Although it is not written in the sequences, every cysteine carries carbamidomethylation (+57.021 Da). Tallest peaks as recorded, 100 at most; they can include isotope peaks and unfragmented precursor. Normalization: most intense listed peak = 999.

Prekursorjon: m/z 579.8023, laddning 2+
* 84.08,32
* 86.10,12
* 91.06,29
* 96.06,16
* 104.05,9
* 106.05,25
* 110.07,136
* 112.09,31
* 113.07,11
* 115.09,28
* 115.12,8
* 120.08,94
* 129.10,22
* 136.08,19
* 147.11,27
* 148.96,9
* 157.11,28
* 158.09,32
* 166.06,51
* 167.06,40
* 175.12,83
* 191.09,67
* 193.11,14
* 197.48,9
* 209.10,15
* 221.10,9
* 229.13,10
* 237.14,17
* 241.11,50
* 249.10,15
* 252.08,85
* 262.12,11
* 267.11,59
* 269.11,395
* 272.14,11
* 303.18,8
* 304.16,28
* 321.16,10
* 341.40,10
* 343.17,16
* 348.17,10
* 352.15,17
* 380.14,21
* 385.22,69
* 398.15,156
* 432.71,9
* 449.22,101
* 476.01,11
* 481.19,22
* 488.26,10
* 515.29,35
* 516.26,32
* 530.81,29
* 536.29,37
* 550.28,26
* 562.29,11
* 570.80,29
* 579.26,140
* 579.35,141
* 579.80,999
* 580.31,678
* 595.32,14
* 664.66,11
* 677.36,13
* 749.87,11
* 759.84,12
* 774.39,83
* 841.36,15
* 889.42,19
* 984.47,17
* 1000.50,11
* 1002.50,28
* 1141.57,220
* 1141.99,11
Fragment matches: 175.12 [y1], 488.26 [y6], 774.39 [y10], 889.42 [y11], 1002.50 [y12], 385.22 [b3], 157.11 [y1-H2O], 158.09 [y1-NH3], 272.14 [y3-NH3], 343.17 [y4-NH3], 570.80 [parent-H2O^2+], 579.80 [parent^2+], 86.10 [L/I immonium], 112.09 [R-NH3 immonium]
Best candidate: RLDGAASGAAGGR - 90%
Formula: C45H79N19O17 | Calculated monoisotopic mass: 1157.5901 Da | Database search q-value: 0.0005 | Source protein: Fatty acid desaturase (SRIMR7_24445, A0ABY3Z581) | Position in protein: 320-332 | Observed mass: 1157.590 Da | Order taken from the database: G4-S7, G8-G12

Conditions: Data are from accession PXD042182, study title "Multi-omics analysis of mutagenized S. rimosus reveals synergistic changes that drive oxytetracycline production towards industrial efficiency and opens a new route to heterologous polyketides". Sample source (organism): Streptomyces rimosus subsp. rimosus. The sample: material: cells. Enzyme used for proteolysis: trypsin. MS used: Q Exactive HF. Fragment m/z values are singly charged equivalents where a charge could be assigned, and as recorded otherwise.